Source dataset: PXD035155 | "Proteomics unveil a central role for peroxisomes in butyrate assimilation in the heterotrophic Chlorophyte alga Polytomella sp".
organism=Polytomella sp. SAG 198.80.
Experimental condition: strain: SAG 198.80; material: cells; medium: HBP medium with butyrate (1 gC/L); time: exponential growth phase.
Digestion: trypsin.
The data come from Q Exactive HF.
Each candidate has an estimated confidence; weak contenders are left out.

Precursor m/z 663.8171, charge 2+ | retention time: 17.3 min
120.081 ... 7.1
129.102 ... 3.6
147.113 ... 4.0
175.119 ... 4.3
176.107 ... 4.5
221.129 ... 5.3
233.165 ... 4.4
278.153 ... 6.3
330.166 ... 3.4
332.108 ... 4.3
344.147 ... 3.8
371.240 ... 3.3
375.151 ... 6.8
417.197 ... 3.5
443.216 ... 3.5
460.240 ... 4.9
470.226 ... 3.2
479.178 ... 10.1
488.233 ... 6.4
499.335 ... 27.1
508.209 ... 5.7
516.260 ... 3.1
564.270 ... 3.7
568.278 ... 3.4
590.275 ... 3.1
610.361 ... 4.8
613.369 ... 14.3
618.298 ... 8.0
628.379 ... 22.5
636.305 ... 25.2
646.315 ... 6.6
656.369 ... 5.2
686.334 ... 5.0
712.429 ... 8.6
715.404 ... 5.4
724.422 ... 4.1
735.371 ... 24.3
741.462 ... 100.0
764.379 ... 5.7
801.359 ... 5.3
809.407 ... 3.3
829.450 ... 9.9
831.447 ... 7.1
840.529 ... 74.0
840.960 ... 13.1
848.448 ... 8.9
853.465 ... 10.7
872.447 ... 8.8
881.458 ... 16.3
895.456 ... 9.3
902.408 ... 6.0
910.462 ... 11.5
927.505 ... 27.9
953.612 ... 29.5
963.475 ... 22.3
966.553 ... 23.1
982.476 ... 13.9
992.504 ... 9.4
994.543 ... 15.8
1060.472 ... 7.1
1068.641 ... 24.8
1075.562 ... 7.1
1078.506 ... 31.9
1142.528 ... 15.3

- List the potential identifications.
  FTDDIVKDDMK (very high)

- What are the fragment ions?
  - 1078.51: y9
- 636.31: y5
- 735.37: y6
- 963.48: y8
- 479.18: b4
- 848.45: y7
- 618.30: y5-H2O
- 120.08: Imm-F
- 278.15: y2
- 508.21: y4
- 221.13: a2
- 332.11: int. TDD
- 147.11: y1
- 344.15: int. DDI
- 129.10: y1-H2O
- 443.22: int. DDIV
- 590.28: y10 2+

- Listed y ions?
  y1, y2, y4, y5, y6, y7, y8, y9 and y10.

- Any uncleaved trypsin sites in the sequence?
  Cleavage did not occur after K7; the total is 1.